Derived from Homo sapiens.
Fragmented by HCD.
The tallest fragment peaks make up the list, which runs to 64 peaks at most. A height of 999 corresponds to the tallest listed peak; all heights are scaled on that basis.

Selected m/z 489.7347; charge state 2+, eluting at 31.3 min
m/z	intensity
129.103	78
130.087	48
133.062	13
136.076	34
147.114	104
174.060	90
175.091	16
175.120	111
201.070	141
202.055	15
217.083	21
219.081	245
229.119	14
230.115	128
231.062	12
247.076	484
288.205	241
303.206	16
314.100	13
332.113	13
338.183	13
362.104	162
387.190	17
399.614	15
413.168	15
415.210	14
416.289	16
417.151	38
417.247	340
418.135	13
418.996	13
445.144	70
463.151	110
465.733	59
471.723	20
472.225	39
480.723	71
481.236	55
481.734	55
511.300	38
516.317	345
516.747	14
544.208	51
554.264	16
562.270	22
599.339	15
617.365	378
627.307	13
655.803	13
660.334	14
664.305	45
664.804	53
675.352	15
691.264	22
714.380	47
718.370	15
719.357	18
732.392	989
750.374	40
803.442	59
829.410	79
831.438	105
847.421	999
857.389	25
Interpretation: MDDTVEIR (near certain, 99%)
Explained intensity: 74% | Backbone bonds with an ion: 7 of 7 | Protein: EF-hand domain-containing protein 1 (EFHC1, Q5JVL4) | Position in protein: 269-276 | Taxon: Homo sapiens | Neutral mass: 977.455 Da | Stretches of unproven order: none
Fragment matches:
y1+ 175.12
internal DT 217.08
a2+ 219.08
internal VE 229.12
internal DD 231.06
b2+ 247.08
y2+ 288.21
internal DDT-H2O 314.10
internal DDT 332.11
b3+ 362.10
y7-H2O++ 415.21
y3+ 417.25
b4-H2O+ 445.14
b4+ 463.15
y4+ 516.32
b5-H2O+ 544.21
y5+ 617.37
b6+ 691.26
y6-H2O+ 714.38
y6+ 732.39
y7-H2O+ 829.41
y7+ 847.42